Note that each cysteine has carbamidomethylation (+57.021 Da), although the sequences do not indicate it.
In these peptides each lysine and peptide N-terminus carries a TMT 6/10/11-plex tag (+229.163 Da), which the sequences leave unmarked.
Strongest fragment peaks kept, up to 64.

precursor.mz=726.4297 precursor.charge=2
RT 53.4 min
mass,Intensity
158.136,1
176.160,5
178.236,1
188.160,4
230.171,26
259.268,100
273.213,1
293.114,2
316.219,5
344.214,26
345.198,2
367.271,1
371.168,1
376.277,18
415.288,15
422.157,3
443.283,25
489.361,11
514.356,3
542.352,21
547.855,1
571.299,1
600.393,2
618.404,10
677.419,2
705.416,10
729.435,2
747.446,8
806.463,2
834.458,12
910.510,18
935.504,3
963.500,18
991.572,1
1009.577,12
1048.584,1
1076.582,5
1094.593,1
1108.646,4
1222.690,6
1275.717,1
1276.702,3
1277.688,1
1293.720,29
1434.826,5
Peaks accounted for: 230.171 whole tag, 344.214 b1+, 443.283 b2+, 542.352 b3+, 376.277 y1+, 963.500 b6+, 910.510 y5+, 415.288 a2+, 834.458 b5+, 1009.577 y6+, 489.361 y2+, 705.416 b4+, 618.404 y3+, 747.446 y4+, 1076.582 b7+, 316.219 a1+, 1108.646 y7+, 935.504 a6+, 514.356 a3+, 422.157 int(YEE), 806.463 a5+, 729.435 y4-H2O+, 677.419 a4+, 293.114 int(YE), 600.393 y3-H2O+, 1048.584 a7+, 991.572 y6-H2O+
Ranking:
1. NVVYEEIK, probability 0.99
Modified residues: only the fixed ones
Calculated monoisotopic mass: 1450.8437 Da
Matched intensity: 62%
Bond coverage: 7 of 7
Organism: Bacillus subtilis
Residues whose order the peaks leave open: none

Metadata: Derived from Bacillus subtilis PY79. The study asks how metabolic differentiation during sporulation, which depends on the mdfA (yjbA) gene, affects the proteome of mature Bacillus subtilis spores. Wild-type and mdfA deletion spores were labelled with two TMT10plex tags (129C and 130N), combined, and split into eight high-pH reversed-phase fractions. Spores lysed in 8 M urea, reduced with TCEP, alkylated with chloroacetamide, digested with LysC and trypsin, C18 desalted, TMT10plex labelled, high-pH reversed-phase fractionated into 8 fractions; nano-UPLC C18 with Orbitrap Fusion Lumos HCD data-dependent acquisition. Sample details: strain: PY79; material: mature spores; extract: high pH reversed-phase peptide fraction; fraction: 3. The digest was prepared with trypsin.